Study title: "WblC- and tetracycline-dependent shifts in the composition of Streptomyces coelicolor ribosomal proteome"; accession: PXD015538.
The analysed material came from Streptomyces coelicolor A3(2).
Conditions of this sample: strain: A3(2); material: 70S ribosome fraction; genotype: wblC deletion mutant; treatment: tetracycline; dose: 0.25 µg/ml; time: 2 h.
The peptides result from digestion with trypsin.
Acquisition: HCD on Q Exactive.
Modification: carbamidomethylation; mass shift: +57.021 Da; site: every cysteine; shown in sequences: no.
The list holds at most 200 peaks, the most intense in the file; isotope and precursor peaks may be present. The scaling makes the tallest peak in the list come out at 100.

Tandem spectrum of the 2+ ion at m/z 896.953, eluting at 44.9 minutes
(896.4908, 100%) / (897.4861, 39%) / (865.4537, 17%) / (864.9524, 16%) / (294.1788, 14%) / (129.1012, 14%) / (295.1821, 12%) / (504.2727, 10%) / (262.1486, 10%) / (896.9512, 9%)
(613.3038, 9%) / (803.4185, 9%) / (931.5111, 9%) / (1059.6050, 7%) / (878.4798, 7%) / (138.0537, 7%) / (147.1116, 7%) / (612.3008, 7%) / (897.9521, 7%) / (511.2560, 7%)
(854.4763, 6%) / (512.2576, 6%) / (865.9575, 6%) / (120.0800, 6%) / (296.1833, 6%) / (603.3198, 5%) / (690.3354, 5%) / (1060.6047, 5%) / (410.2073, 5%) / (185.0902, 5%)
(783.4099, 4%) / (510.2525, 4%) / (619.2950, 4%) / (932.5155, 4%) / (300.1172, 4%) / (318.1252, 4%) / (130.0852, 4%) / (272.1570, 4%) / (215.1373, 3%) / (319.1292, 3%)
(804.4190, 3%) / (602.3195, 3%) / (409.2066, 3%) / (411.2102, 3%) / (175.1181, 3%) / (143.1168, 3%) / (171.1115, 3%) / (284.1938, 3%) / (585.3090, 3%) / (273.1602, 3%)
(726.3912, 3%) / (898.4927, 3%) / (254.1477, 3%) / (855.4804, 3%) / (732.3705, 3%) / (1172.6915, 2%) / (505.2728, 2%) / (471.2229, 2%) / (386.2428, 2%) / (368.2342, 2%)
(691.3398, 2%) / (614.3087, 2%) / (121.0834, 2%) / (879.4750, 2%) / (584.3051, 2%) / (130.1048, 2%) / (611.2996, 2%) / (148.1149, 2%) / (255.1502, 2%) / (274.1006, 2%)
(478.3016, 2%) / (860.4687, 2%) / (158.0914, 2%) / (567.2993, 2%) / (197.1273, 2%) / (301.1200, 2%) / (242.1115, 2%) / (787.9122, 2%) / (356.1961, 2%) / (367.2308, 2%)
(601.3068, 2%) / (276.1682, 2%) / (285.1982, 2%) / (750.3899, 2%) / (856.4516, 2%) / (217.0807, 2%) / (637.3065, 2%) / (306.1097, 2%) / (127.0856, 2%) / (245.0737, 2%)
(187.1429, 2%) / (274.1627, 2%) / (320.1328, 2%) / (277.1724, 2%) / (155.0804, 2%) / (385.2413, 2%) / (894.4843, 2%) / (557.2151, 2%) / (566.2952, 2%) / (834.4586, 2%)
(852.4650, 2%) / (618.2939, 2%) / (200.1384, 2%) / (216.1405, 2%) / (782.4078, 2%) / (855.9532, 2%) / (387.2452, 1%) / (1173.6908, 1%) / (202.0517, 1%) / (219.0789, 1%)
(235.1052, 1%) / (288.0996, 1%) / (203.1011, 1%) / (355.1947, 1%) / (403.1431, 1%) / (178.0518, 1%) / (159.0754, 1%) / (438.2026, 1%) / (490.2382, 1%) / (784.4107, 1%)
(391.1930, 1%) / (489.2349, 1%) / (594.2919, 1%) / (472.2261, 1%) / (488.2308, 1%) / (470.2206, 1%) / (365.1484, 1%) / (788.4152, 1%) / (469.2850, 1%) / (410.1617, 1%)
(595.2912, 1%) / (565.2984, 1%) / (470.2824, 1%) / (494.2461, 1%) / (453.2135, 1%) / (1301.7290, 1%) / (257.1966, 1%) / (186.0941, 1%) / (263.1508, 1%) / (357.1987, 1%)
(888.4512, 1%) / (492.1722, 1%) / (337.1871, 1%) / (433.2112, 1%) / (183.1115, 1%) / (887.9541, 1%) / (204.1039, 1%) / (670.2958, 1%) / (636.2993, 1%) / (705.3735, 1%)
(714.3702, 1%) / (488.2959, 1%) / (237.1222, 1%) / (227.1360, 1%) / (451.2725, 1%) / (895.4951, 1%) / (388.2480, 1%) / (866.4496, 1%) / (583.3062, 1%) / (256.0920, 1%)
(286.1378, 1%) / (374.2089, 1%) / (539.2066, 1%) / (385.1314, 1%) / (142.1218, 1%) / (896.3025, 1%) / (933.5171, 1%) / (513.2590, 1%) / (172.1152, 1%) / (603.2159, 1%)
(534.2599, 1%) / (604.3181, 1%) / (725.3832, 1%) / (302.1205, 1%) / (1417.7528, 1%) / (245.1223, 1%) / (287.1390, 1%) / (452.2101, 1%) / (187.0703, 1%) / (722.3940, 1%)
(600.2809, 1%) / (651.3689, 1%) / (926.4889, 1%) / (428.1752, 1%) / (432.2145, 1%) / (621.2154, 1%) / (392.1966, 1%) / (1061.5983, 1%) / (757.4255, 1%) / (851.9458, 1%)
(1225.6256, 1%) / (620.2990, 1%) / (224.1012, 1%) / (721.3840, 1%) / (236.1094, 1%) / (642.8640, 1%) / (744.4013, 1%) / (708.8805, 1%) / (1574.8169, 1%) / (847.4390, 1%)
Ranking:
1) AM(ox)SADEIKKLADLESR | almost certain
Modified residues: oxidation on M2 | Molecular formula: C74H129N21O28S | Calculated mass: 1791.9037 Da | Intensity explained: 25% | Backbone bonds with an ion: 14 of 15 | Source protein: Large ribosomal subunit protein uL10 (rplJ, P41103) | Neutral mass: 1791.891 Da | Stretches of unproven order: A1-M2
Fragment matches: 865.4537 -> precursor-CH4SO++ M+1, 864.9524 -> precursor-CH4SO++, 504.2727 -> y4, 262.1486 -> y2, 896.9512 -> precursor++, 803.4185 -> y7, 931.5111 -> y8, 1059.6050 -> y9, 865.9575 -> precursor-CH4SO++ M+2, 690.3354 -> y6, 1060.6047 -> y9 M+1, 619.2950 -> y5, 932.5155 -> y8 M+1, 804.4190 -> y7 M+1, 175.1181 -> y1, 1172.6915 -> y10, 505.2728 -> y4 M+1, 691.3398 -> y6 M+1, 274.1006 -> int(SAD), 158.0914 -> y1-NH3, 242.1115 -> b3-CH4SO, 787.9122 -> y14++, 306.1097 -> b3, 155.0804 -> b2-CH4SO, 557.2151 -> b6-CH4SO, 1173.6908 -> y10 M+1, 219.0789 -> b2, 288.0996 -> b3-H2O, 403.1431 -> int(SADE), 391.1930 -> y3, 788.4152 -> y14++ M+1, 1301.7290 -> y11, 263.1508 -> y2 M+1, 888.4512 -> precursor-H2O++ M+1, 492.1722 -> b5, 887.9541 -> precursor-H2O++, 670.2958 -> b7-CH4SO, 256.0920 -> int(SAD-H2O), 933.5171 -> y8 M+2, 245.1223 -> y2-NH3, 651.3689 -> y11++, 926.4889 -> b9-CH4SO, 428.1752 -> b5-CH4SO, 621.2154 -> b6, 392.1966 -> y3 M+1, 1225.6256 -> b12-CH4SO, 620.2990 -> y5 M+1, 744.4013 -> y13++, 708.8805 -> y12++, 1574.8169 -> y14